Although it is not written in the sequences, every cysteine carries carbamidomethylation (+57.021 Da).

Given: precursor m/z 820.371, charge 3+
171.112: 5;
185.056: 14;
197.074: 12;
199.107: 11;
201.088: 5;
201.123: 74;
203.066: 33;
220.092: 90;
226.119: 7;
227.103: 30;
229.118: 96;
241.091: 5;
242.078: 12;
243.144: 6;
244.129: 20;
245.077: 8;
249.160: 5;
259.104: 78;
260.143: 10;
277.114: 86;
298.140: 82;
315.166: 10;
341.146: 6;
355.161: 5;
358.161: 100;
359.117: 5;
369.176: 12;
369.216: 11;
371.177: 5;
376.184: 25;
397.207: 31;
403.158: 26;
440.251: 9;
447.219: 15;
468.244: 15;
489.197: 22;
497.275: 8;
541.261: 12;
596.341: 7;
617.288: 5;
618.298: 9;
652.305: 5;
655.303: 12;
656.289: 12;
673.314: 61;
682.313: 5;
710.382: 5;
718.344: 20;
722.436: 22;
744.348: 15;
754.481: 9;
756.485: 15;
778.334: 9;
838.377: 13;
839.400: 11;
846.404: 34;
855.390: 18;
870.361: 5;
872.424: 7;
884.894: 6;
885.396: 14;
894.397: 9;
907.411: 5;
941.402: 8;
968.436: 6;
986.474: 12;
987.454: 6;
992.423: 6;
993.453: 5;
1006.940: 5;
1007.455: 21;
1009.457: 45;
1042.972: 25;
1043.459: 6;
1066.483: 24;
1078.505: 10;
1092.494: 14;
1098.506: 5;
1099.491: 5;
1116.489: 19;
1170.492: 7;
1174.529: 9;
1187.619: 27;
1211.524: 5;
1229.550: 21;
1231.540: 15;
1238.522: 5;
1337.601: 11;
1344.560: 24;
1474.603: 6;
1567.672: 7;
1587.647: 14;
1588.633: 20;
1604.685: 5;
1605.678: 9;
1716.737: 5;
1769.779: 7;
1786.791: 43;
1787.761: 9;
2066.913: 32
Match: VEEMKTQYGYDENKAPEAVGSN
Probability correct: 99%
Matched intensity: 72%
Bonds covered: 18 of 21
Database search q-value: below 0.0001
Protein: ACB domain-containing protein (SMACR_01001, A0A8S8ZKQ8)
Residues: 80-101
Observed mass: 2458.091 Da
Annotated peaks: int. AV = 171.112 | int. PE-CO = 199.107 | int. EA = 201.088 | a2 = 201.123 | y2-NH3 = 203.066 | y2 = 220.092 | int. VGS-H2O = 226.119 | int. PE = 227.103 | b2 = 229.118 | int. NK = 243.144 | int. VGS = 244.129 | int. DE = 245.077 | y3-H2O = 259.104 | int. MK = 260.143 | y3 = 277.114 | int. APE = 298.140 | int. AVGS = 315.166 | b3 = 358.161 | int. DEN = 359.117 | int. APEA = 369.176 | y4 = 376.184 | int. PEAV = 397.207 | y5 = 447.219 | b4 = 489.197 | int. PEAVGS = 541.261 | b5 = 617.288 | y7-H2O = 655.303 | y7-NH3 = 656.289 | y7 = 673.314 | b6 = 718.344 | y8 = 744.348 | b7 = 846.404 | b15-H2O++ = 884.894 | b15-NH3++ = 885.396 | y10 = 986.474 | b8-NH3 = 992.423 | b17++ = 1006.940 | b8 = 1009.457 | y19-NH3++ = 1042.972 | b9 = 1066.483 | y11-NH3 = 1098.506 | b10-H2O = 1211.524 | b10 = 1229.550 | b11 = 1344.560 | b13 = 1587.647 | b15-NH3 = 1769.779 | b15 = 1786.791 | b18-NH3 = 2066.913

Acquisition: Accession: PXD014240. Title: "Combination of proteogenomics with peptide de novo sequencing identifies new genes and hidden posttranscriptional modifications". Species of origin: Sordaria macrospora. Sample conditions: strain: R19027 (wild type); genotype: wild type; genome: PRJNA391581; material: mycelium; time: 7 days; medium: BMM liquid medium; method: trypsin digestion, pH 8. Digestion of the proteins employed trypsin.